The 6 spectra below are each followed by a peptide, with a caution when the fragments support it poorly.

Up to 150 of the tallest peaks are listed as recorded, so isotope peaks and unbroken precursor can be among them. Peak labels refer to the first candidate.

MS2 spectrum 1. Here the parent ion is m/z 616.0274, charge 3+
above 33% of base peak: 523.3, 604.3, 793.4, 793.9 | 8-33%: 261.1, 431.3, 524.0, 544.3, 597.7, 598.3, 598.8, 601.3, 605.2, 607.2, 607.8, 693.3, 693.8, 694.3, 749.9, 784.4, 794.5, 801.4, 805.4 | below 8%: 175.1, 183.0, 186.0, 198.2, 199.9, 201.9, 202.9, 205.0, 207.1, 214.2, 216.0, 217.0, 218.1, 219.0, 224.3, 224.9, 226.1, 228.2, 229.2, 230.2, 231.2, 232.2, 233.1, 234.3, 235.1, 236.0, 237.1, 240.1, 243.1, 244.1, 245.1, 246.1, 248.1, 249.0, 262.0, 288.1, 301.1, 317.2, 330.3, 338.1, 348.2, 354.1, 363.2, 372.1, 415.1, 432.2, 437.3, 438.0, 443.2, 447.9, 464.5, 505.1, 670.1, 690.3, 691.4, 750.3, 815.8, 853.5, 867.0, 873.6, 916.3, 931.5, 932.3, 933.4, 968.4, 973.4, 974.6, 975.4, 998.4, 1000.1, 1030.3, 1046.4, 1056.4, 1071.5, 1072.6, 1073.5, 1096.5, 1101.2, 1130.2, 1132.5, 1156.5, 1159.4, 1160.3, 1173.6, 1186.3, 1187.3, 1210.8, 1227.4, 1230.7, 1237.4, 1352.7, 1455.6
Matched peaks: y(8) = 873.6 | y(13)²⁺ = 693.3 | y(14)²⁺ +L = 749.9 | y(15)²⁺ +S = 793.9 | y(16)²⁺ +F = 867.0 | b(2) +LF = 261.1 | b(3) +S = 348.2 | b(9) = 973.4 | y(3)-H2O = 317.2 | y(4)-NH3 = 431.3 | y(5)-NH3 = 544.3 | y(15)-H2O²⁺ = 784.4 | y(15)-H2O³⁺ = 523.3 | b(4)-H2O = 443.2 | a(2) = 233.1 | y(4)-NH3+i = 432.2
Plausible peptides:
1) LFSLVSKPTPTNLLTSK (confident)

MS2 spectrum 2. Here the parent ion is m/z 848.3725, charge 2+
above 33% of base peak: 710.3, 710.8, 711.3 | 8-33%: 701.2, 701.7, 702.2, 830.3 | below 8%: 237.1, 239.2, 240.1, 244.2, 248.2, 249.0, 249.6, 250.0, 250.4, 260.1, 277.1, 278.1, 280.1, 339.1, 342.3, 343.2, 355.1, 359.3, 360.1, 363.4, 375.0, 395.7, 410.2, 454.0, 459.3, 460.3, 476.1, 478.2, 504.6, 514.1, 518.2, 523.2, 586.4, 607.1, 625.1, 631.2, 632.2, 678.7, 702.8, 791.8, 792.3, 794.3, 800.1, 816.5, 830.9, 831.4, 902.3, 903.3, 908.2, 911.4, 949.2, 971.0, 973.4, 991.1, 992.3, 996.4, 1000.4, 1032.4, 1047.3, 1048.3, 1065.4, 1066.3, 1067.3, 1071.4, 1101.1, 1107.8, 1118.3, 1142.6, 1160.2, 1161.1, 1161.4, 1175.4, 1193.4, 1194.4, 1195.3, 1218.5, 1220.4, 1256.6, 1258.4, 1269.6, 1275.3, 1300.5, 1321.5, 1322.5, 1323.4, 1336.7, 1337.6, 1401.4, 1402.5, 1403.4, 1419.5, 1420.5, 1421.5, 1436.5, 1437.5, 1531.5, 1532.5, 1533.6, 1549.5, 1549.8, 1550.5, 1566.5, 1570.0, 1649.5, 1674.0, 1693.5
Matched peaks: y(7) = 902.3 | y(8) +Y = 1065.4 | y(9) +Q = 1193.4 | y(11)²⁺ +PE = 710.3 | y(12)²⁺ +Y = 792.3 | b(6) = 794.3 | y(11)-H2O²⁺ = 701.2 | y(7)+i = 903.3 | y(8)+i = 1066.3 | y(9)+i = 1194.4
Plausible peptides:
1) IYPEQYNYM[+15.9949]CDIK (probable)

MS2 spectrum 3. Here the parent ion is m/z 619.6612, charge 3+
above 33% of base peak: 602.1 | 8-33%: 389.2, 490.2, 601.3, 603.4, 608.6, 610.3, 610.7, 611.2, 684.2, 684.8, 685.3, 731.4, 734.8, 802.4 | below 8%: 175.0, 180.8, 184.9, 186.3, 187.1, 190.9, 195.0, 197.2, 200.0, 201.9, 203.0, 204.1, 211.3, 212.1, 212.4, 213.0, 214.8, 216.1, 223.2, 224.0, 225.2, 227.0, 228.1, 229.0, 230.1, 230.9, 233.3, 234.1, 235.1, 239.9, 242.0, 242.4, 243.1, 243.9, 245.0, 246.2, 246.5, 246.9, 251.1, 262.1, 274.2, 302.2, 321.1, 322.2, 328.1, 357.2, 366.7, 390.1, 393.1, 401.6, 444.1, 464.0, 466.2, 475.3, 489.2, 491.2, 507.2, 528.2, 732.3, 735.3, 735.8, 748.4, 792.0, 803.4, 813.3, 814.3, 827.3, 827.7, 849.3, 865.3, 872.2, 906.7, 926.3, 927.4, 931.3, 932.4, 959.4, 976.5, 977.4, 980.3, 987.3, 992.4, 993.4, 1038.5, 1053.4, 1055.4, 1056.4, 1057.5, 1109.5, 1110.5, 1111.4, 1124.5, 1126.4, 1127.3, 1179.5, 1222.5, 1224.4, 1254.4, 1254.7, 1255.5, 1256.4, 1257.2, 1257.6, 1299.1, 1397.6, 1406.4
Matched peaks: y(11)²⁺ = 684.8 | b(3) +CLG = 274.2 | b(5) +SK = 489.2 | y(10)-H2O³⁺ = 389.2
Plausible peptides:
1) CLGSKWPKRPTGHFSR (unlikely)

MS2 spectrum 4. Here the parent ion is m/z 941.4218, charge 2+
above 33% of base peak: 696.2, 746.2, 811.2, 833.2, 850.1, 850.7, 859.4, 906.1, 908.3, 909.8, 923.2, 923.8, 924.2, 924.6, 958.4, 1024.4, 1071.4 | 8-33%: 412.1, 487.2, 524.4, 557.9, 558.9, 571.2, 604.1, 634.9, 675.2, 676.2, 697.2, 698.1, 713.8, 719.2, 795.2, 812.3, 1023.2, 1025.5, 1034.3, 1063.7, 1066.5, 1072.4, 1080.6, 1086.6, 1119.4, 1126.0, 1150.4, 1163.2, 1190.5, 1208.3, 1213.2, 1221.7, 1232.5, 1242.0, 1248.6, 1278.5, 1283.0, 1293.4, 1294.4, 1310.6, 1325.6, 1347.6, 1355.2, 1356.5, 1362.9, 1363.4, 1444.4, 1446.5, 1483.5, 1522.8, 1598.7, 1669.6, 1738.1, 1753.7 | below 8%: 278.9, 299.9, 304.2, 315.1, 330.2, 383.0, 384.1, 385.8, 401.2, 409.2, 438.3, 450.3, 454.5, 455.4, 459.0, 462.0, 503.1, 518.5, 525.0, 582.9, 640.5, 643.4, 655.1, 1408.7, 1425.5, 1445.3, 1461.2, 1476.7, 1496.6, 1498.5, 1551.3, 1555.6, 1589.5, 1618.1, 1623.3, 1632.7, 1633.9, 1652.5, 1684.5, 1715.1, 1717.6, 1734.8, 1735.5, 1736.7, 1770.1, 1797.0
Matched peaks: y(4) = 438.3 | y(7) +NGS = 696.2 | y(8) +D = 811.2 | y(10) +VI = 1023.2 | y(13) +AAL = 1278.5 | b(5) = 604.1 | b(6) +A = 675.2 | b(7) +A = 746.2 | b(8) +L = 859.4 | b(9) +V = 958.4 | b(10) +I = 1071.4 | b(16) = 1632.7 | b(17) +C = 1735.5 | y(12)-NH3 = 1190.5 | b(4)-H2O = 487.2 | b(17)-H2O = 1717.6 | y(7)+i = 697.2 | b(10)+i = 1072.4 | b(17)+i = 1736.7
Plausible peptides:
1) [+42.0106]-MDSEVAALVIDNGSGMCK (probable)

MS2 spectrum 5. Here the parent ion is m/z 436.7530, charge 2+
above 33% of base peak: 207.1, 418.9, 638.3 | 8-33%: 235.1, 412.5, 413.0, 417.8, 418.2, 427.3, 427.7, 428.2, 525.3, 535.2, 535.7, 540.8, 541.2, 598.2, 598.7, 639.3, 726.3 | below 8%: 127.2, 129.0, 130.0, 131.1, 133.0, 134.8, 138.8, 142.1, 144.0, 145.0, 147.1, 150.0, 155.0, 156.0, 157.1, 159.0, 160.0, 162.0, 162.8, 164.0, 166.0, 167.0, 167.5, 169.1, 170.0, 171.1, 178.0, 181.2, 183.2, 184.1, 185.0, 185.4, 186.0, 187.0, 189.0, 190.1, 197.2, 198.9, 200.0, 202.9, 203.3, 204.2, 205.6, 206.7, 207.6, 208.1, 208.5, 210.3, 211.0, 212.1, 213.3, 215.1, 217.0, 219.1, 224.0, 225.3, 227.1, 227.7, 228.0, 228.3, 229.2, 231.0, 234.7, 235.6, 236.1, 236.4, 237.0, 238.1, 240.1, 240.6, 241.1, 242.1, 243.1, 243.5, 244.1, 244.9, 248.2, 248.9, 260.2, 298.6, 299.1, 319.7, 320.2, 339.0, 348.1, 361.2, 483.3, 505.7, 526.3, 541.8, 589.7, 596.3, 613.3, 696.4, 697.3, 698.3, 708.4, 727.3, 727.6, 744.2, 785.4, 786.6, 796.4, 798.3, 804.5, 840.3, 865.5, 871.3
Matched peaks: y(1) +K = 147.1 | y(2) +L = 260.2 | y(4) +QH = 525.3 | y(5) +L = 638.3 | y(5)²⁺ = 319.7 | b(2) +SF = 235.1 | b(3) +L = 348.1 | b(5) +QH = 613.3 | b(6) +L = 726.3 | b(5)-NH3 = 596.3 | a(2) = 207.1 | a(3) = 320.2 | p-H2O²⁺ = 427.7 | y(4)+i = 526.3 | y(5)+i = 639.3 | b(6)+i = 727.3
Plausible peptides:
1) SFLQHLK (likely)

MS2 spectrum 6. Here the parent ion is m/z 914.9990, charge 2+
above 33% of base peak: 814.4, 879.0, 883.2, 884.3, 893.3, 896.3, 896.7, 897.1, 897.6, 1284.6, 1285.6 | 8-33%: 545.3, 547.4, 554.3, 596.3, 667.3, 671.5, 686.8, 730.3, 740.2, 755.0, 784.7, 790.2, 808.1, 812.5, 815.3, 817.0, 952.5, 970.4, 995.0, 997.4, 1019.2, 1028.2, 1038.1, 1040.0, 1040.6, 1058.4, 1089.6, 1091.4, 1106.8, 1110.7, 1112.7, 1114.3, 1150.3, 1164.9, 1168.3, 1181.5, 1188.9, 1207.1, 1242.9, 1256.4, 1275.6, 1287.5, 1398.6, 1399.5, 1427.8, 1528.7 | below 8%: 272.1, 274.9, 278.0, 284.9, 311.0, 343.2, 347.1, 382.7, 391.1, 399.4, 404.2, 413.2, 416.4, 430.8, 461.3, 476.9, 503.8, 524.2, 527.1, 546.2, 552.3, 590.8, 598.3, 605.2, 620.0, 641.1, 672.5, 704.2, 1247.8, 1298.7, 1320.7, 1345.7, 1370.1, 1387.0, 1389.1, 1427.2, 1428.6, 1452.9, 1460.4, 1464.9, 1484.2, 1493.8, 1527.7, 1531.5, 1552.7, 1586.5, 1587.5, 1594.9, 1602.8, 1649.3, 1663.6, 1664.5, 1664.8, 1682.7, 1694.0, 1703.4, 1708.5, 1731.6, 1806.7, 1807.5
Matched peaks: y(3) +MIK = 391.1 | y(4) +Y = 554.3 | y(5) +L = 667.3 | y(6) +F = 814.4 | y(8) +IL = 1040.6 | y(10) +PF = 1284.6 | y(11) +N = 1398.6 | y(12) +E = 1527.7 | b(5) = 545.3 | b(11) = 1275.6 | b(14) +YMI = 1682.7 | b(4)-H2O = 413.2 | b(5)-H2O = 527.1 | b(9)-H2O = 997.4 | b(13)-NH3 = 1552.7 | b(14)-H2O = 1664.8 | y(6)+i = 815.3 | y(10)+i = 1285.6 | y(11)+i = 1399.5
Plausible peptides:
1) TTVENPFILFLYMIK (confident)

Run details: Species sampled: Saccharomyces cerevisiae. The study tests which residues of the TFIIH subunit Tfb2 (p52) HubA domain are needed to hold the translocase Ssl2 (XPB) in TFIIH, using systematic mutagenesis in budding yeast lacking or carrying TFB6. Protein cleavage by trypsin. Tandem mass spectra were obtained on Orbitrap Eclipse. Fragment masses are of low resolution, good to about 0.5 m/z.